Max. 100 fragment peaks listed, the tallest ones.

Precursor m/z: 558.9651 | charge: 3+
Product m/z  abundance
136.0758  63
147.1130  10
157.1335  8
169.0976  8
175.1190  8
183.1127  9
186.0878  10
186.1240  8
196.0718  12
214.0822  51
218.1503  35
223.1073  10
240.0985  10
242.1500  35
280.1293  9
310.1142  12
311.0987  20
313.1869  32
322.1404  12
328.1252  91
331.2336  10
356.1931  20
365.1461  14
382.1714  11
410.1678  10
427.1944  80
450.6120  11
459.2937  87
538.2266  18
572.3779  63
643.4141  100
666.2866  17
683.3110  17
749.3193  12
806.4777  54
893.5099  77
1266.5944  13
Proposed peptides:
- [Formyl]-GQNVQQVSYAIGALAK - leaning
Measured neutral mass: 1673.873 Da
Assigned peaks: Imm-Y (136.0758), y1 (147.1130), a2 (186.0878), b2-H2O (196.0718), b2 (214.0822), y2 (218.1503), int AIG (242.1500), b3-H2O (310.1142), b3-NH3 (311.0987), int AIGA (313.1869), int SYA (322.1404), b3 (328.1252), y3 (331.2336), int VQQ (356.1931), b4-NH3 (410.1678), b4 (427.1944), y5 (459.2937), b5-NH3 (538.2266), y6 (572.3779), y7 (643.4141), b6-NH3 (666.2866), b6 (683.3110), y8 (806.4777), y9 (893.5099)

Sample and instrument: Sample: Mus musculus. Conditions of this sample: material: soleus muscle fiber sarcoplasm, laser-microdissected; extract: tryptic digest. Proteolysis: trypsin. Instrument used: Q Exactive.